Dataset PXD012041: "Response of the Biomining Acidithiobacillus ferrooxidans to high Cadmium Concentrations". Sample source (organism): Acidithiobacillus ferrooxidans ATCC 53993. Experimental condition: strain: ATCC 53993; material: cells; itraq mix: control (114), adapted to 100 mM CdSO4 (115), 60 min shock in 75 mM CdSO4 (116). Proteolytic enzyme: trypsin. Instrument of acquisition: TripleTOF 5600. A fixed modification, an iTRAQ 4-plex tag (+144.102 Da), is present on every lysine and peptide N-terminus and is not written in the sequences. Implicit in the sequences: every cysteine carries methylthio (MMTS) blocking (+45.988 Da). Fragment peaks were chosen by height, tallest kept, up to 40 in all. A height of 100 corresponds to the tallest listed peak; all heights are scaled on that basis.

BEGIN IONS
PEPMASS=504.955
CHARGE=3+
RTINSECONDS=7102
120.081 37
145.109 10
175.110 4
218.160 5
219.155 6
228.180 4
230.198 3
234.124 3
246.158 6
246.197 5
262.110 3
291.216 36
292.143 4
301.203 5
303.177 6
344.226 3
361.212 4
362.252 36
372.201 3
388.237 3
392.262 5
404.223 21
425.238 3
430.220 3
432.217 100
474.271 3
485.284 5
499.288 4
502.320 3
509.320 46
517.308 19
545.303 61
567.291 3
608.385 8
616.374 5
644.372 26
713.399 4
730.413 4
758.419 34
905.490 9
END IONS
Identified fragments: b3 (432.217); b4 (545.303); y3 (509.320); imm(F) (120.081); y1 (291.216); y2 (362.252); b6 (758.419); b5 (644.372); a3 (404.223); a4 (517.308); tag ion (145.109); b7 (905.490); y4 (608.385); b1 (246.158); b2 (303.177); a5 (616.374); a1 (218.160); precursor-17(3+) (499.288); IVNF internal (474.271)
ID: TGEIVNFVFAK, 0.99
Modified residues: only the fixed ones; Elemental formula: C66[13C]6H113N15[15N]2O18; Intensity explained: 85%; Backbone bonds with an ion: 10 of 10; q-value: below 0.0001; From protein: Heavy metal efflux system protein, putative (AFE_2428, B7J6W8); Residues: 94-104; Stretches of unproven order: none